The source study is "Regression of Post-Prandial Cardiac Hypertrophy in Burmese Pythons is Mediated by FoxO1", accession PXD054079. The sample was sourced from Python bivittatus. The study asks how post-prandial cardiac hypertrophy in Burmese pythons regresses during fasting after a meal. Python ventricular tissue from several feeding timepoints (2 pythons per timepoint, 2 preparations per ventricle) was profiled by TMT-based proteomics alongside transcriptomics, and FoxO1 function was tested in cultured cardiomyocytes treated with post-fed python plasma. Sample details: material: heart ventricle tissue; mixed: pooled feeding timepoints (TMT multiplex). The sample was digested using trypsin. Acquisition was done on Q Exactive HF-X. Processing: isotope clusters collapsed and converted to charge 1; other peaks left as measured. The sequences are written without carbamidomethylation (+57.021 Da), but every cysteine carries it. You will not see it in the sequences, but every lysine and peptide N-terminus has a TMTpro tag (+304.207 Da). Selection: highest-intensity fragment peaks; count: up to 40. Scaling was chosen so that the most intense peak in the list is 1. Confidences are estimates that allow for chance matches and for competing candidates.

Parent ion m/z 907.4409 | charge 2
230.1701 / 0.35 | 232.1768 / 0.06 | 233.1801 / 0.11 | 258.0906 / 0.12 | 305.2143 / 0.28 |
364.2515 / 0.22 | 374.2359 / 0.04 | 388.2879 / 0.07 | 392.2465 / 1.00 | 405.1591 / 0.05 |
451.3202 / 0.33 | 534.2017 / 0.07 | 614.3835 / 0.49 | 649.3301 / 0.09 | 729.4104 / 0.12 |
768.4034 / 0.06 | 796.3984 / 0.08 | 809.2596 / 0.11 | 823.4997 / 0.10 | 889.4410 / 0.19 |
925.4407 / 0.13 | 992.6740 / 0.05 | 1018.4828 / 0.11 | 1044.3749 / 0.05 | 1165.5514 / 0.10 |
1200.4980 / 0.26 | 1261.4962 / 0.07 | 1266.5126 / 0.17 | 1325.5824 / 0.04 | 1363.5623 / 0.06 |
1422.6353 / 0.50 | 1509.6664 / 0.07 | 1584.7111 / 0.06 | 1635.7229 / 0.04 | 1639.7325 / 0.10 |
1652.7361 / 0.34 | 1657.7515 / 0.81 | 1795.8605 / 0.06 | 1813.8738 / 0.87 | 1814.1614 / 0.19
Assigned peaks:
451.3202 y1+ +K
614.3835 y2+ +Y
729.4104 y3+ +D
889.4410 y4+ +C
1018.4828 y5+ +E
1165.5514 y6+ +F
1325.5824 y7+ +C
1422.6353 y8+ +P
392.2465 b1+ +S
649.3301 b3+ +PC
796.3984 b4+ +F
925.4407 b5+ +E
1200.4980 b7+ +CD
1363.5623 b8+ +Y
364.2515 a1+
768.4034 a4+
1813.8738 precursor+
258.0906 internal-PC
405.1591 internal-PCF
534.2017 internal-PCFE
809.2596 internal-PCFECD
305.2143 whole tag
Likeliest peptide: SPCFECDYK
Est. probability: 99%
Mods: only the fixed ones
Elemental formula: C67[13C]14H122N14[15N]4O24S2
Calculated mass: 1812.8672 Da
Source protein: Titin (TTN, A0A9F5I8Y1)
Species: Python bivittatus
Order not shown by the fragments: none